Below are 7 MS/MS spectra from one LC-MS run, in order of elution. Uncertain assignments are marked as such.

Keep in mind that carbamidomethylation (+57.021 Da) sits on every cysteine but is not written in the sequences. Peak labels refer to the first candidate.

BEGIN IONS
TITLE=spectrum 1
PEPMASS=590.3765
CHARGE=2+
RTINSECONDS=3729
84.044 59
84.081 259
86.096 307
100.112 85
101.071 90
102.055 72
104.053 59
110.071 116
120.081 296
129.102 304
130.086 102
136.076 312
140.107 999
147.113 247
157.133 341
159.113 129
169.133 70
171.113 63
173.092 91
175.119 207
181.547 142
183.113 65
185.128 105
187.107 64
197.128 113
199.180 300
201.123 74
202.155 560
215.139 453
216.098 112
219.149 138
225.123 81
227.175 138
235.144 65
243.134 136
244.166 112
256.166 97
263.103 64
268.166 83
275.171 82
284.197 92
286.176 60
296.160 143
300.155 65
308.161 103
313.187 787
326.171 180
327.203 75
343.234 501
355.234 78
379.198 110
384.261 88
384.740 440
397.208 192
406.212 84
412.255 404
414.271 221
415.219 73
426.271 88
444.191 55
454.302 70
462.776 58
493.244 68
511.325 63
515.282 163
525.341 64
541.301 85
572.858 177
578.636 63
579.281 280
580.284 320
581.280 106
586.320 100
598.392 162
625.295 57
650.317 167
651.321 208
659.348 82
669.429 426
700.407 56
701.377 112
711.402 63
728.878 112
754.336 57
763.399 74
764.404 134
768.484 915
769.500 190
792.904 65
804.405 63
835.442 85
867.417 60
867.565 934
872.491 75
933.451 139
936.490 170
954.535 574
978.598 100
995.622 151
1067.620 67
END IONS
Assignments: 84.044 = Imm-Q-NH3, 84.081 = Imm-K-NH3, 101.071 = Imm-Q, 129.102 = y1-H2O, 130.086 = y1-NH3, 147.113 = y1, 157.133 = a1, 268.166 = internal APV, 296.160 = b2-NH3, 313.187 = b2, 327.203 = internal QVV, 343.234 = y3, 355.234 = internal VAK(prop), 384.261 = a3, 412.255 = b3, 414.271 = y4, 426.271 = internal VAK(prop)A, 454.302 = internal VVAK(prop), 511.325 = b4, 598.392 = y5, 669.429 = y6, 867.565 = y8, 978.598 = y9-NH3, 995.622 = y9
Best hit: K(prop)QVVAK(prop)APVK, probability 0.90
Theoretical neutral mass: 1178.7387 Da | Explained intensity: 32% | Species: Homo sapiens

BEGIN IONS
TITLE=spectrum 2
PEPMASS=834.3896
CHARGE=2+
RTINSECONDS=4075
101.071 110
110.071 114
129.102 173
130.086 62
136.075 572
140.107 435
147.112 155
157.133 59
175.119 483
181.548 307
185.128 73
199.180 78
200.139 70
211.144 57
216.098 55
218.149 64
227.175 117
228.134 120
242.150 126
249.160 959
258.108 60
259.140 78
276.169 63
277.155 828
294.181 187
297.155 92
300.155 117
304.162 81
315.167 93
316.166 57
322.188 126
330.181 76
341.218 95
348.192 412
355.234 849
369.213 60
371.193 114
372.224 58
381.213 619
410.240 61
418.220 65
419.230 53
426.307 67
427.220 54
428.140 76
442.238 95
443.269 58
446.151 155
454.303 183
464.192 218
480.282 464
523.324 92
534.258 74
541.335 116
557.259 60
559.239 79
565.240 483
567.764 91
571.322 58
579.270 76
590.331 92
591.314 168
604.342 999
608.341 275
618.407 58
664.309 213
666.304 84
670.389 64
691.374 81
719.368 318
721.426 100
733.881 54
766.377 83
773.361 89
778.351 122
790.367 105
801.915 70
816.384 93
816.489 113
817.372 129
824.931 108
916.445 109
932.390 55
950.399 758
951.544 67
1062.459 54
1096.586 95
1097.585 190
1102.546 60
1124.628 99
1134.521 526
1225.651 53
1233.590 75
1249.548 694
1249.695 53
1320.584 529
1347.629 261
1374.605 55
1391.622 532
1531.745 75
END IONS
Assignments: 136.075 = Imm-Y, 157.133 = internal LA-CO, 175.119 = y1, 185.128 = internal LA, 249.160 = a2, 258.108 = internal AAD, 277.155 = b2, 297.155 = internal NVT-H2O, 300.155 = internal DK(prop), 304.162 = y2, 315.167 = internal NVT, 330.181 = b3-H2O, 348.192 = b3, 371.193 = internal ADK(prop), 419.230 = b4, 464.192 = y3, 534.258 = b5, 565.240 = y4, 567.764 = y9++, 664.309 = y5, 778.351 = y6, 816.384 = b7-NH3, 932.390 = y8-H2O, 950.399 = y8, 1134.521 = y9, 1249.548 = y10, 1320.584 = y11, 1374.605 = y12-NH3, 1391.622 = y12
Best hit: YLAADK(prop)DGNVTCER, probability 0.90
Theoretical neutral mass: 1666.7621 Da | Explained intensity: 46% | Species: Homo sapiens

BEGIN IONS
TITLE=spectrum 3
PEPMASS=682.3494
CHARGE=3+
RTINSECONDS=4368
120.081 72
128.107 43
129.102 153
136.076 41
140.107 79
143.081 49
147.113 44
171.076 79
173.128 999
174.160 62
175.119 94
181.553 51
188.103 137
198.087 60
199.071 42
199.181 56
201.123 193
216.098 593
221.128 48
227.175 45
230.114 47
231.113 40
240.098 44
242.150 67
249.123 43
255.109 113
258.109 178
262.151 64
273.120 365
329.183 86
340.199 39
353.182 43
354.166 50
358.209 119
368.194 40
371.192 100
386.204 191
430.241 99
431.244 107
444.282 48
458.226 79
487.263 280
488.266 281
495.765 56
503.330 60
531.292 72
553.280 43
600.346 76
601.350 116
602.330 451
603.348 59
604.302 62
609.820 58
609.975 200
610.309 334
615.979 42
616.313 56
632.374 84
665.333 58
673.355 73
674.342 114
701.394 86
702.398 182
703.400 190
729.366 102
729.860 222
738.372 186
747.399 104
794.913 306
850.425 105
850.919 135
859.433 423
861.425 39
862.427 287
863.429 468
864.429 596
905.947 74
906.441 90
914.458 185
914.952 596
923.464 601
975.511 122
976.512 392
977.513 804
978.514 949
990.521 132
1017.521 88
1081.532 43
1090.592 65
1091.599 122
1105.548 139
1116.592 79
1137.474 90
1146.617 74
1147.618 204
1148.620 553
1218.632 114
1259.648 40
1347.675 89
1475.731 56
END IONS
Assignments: no ion series assigned
Best hit: unassigned

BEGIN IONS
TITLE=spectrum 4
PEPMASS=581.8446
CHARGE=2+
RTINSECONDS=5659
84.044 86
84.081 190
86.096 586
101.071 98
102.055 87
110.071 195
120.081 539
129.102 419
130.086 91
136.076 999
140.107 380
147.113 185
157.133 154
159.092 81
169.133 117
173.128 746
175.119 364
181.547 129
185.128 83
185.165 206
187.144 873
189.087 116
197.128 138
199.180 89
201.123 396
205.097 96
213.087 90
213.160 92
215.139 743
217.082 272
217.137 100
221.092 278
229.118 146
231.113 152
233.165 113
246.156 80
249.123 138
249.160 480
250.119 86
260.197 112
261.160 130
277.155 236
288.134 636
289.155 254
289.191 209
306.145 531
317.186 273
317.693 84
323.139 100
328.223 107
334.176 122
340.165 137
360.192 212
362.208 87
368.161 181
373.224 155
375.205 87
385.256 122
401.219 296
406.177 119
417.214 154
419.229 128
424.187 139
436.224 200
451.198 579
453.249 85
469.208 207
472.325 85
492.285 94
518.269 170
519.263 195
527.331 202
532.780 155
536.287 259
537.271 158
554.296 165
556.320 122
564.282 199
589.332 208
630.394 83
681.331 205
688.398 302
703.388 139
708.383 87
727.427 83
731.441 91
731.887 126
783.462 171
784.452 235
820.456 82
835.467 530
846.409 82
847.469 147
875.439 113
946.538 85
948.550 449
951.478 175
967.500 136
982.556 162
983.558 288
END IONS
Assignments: 84.044 = Imm-E-H2O, 86.096 = Imm-L/I, 102.055 = Imm-E, 120.081 = Imm-F, 175.119 = y1, 187.144 = a2, 197.128 = b2-H2O, 215.139 = b2, 328.223 = b3, 589.332 = y4, 688.398 = y5, 835.467 = y6, 948.550 = y7
Best hit: TIIFVETK(prop)R, probability 0.90
Theoretical neutral mass: 1161.6758 Da | Explained intensity: 23% | Species: Homo sapiens

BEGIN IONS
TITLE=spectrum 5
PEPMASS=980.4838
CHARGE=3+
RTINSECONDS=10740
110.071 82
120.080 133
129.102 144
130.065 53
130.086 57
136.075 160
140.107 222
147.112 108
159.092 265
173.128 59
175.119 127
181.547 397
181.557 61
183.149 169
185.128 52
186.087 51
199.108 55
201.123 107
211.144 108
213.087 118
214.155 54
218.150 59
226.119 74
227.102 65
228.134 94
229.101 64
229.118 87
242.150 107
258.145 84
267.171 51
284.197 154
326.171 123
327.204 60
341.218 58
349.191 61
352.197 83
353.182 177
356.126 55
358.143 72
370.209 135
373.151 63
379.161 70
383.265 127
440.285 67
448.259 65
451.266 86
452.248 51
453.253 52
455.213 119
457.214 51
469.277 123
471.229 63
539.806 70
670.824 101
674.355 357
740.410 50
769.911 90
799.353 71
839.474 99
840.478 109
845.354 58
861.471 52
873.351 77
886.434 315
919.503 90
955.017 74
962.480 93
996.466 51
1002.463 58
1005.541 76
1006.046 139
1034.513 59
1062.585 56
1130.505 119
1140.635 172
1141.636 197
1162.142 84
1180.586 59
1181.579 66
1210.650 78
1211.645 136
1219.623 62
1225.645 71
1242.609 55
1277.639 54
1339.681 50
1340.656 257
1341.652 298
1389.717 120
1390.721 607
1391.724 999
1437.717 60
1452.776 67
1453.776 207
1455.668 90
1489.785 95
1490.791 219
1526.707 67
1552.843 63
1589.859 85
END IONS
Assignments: 129.102 = y1-H2O, 130.086 = y1-NH3, 147.112 = y1, 159.092 = Imm-W, 201.123 = y2-NH3, 218.150 = y2, 258.145 = internal VGT, 267.171 = b2-NH3, 284.197 = b2, 326.171 = internal DPI, 349.191 = y3, 373.151 = internal WAD, 383.265 = b3, 448.259 = y4, 455.213 = internal DPIE, 457.214 = internal PEVM, 539.806 = b10-H2O++, 670.824 = y12++, 674.355 = y6, 740.410 = b6, 839.474 = b7, 840.478 = b7 isotope, 886.434 = y8, 1130.505 = y10, 1455.668 = y13, 1526.707 = y14
Best hit: VK(prop)VWGNVGTVEWADPIEDPDPEVMAK picked at isotope +2, probability 0.90
Theoretical neutral mass: 2936.4266 Da | Explained intensity: 26% | Species: Homo sapiens

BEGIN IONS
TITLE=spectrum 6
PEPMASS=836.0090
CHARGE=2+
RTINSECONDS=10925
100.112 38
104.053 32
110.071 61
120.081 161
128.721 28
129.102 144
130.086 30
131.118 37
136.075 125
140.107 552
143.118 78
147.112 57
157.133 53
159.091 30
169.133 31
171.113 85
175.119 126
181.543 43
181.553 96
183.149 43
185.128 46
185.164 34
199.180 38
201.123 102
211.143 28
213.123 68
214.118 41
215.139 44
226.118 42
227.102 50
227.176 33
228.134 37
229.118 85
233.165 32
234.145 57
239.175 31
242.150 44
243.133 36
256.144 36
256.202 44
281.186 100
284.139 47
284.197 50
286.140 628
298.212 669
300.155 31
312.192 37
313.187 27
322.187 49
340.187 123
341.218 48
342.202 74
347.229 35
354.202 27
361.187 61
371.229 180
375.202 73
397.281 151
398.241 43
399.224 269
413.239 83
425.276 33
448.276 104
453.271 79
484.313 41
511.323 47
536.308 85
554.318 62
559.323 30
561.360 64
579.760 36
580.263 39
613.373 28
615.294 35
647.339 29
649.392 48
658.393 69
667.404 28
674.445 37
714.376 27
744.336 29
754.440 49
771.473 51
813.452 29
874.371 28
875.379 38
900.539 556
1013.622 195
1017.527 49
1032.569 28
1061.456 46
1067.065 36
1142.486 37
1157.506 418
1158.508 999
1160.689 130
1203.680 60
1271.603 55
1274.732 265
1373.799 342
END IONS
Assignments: 120.081 = Imm-F, 129.102 = y1-H2O, 130.086 = y1-NH3, 147.112 = y1, 234.145 = y2, 281.186 = b2-NH3, 298.212 = b2, 340.187 = internal LPE, 347.229 = y3, 361.187 = internal VNF, 375.202 = internal NFL, 397.281 = b3, 398.241 = internal K(prop)VN, 448.276 = y4, 453.271 = internal LPEI, 511.323 = b4, 554.318 = internal PEIIT, 561.360 = y5, 658.393 = b5, 667.404 = internal PEIITL, 674.445 = y6, 771.473 = b6, 900.539 = y8, 1013.622 = y9, 1160.689 = y10, 1274.732 = y11, 1373.799 = y12
Best hit: LK(prop)VNFLPEIITLSK, probability 0.90
Theoretical neutral mass: 1670.0018 Da | Explained intensity: 38% | Species: Homo sapiens

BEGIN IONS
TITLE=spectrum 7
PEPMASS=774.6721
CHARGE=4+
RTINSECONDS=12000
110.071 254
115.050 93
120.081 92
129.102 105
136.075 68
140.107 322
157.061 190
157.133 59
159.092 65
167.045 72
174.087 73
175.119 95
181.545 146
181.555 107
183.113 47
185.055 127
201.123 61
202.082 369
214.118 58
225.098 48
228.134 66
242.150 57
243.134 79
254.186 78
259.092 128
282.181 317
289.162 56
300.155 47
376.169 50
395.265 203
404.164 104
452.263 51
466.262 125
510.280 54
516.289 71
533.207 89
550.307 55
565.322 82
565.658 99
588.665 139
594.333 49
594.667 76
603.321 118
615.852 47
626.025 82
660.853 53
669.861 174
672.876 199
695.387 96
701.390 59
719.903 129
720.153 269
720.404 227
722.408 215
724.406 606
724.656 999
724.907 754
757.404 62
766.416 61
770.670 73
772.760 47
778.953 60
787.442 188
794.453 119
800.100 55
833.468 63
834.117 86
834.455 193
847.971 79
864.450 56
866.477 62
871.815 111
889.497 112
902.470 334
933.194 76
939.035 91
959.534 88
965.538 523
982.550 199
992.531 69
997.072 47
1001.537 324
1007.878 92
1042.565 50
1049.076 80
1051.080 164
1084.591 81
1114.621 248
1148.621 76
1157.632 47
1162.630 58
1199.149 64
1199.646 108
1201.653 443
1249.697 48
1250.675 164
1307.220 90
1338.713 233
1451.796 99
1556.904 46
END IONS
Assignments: 110.071 = Imm-H, 159.092 = Imm-W, 174.087 = a2, 175.119 = y1, 185.055 = b2-NH3, 202.082 = b2, 289.162 = y2, 395.265 = internal PK(prop)I, 516.289 = y4, 603.321 = y5, 660.853 = y11-H2O++, 669.861 = y11++, 695.387 = internal PK(prop)IWN, 724.406 = y24++++, 724.656 = y24++++ isotope, 724.907 = y24++++ 2nd isotope, 787.442 = y6, 794.453 = internal PK(prop)IWNV, 834.117 = y21+++, 834.455 = y21+++ isotope, 871.815 = y22+++, 889.497 = y15++, 902.470 = y7, 933.194 = y23+++, 939.035 = y16++, 965.538 = y24+++, 982.550 = y17++, 1001.537 = y8, 1042.565 = y18-NH3++, 1051.080 = y18++, 1114.621 = y9, 1148.621 = y20-H2O++, 1157.632 = y20++, 1201.653 = y10, 1250.675 = y21++, 1307.220 = y22++, 1338.713 = y11, 1451.796 = y12
Best hit: SNPK(prop)IWNVHSVLNVLHSLVDK(prop)SNINR, probability 0.90
Theoretical neutral mass: 3094.6676 Da | Explained intensity: 58% | Species: Homo sapiens

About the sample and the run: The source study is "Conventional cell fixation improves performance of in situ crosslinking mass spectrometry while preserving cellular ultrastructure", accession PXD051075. The study's record names Escherichia coli and Homo sapiens. Sample details: strain: A549; material: cells; treatment: 4% formaldehyde fixation; dose: 1 mM labeling reagent; time: 30 min labeling; medium: Ham's F-12K with 10% FBS. The digestion used trypsin. Acquisition: HCD on Orbitrap Eclipse.